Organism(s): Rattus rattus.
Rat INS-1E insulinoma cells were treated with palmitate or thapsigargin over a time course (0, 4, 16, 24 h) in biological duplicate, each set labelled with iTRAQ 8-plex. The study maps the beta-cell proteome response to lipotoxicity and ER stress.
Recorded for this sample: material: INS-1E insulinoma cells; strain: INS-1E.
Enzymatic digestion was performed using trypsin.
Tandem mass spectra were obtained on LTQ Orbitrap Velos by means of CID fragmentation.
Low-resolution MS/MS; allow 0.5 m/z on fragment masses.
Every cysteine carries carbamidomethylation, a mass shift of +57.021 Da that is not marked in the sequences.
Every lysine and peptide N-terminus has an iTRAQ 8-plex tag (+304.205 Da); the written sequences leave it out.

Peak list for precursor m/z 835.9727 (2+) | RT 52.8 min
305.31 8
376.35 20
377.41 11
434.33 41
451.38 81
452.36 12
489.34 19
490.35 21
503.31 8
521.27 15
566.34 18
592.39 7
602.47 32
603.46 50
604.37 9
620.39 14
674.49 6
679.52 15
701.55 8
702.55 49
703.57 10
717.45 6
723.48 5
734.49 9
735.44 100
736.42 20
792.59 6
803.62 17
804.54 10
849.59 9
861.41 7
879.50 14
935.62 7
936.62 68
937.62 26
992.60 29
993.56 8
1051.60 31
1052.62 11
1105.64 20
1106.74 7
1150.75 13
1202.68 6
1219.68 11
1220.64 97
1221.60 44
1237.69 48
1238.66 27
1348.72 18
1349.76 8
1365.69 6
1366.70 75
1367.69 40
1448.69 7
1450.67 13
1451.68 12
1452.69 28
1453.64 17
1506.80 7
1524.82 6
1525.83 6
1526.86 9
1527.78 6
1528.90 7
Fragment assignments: 434.33 [b1], 451.38 [y1], 452.36 [y1+i], 503.31 [b2-H2O], 521.27 [b2], 566.34 [y2], 592.39 [a3], 602.47 [b3-H2O], 620.39 [b3], 679.52 [y3], 717.45 [b4-H2O], 735.44 [b4], 736.42 [b4+i], 792.59 [y4], 849.59 [y5], 861.41 [b6-H2O], 879.50 [b6], 936.62 [y6], 937.62 [y6+i], 992.60 [b7], 993.56 [b7+i], 1051.60 [y7], 1052.62 [y7+i], 1105.64 [b8], 1106.74 [b8+i], 1150.75 [y8], 1202.68 [b9-H2O], 1219.68 [y9-H2O], 1220.64 [b9], 1221.60 [b9+i], 1237.69 [y9], 1238.66 [y9+i]
Possible identities:
* ESVDSGLLDK (confidence 99%)
Modified residues: only the fixed ones; Calculated monoisotopic mass: 1669.9348 Da; Matched intensity: 62%; Bond coverage: 9 of 9; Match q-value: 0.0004; Source protein: Sorting nexin 19 (Snx19, D3ZXB9); Observed mass: 1669.931 Da; Order not shown by the fragments: none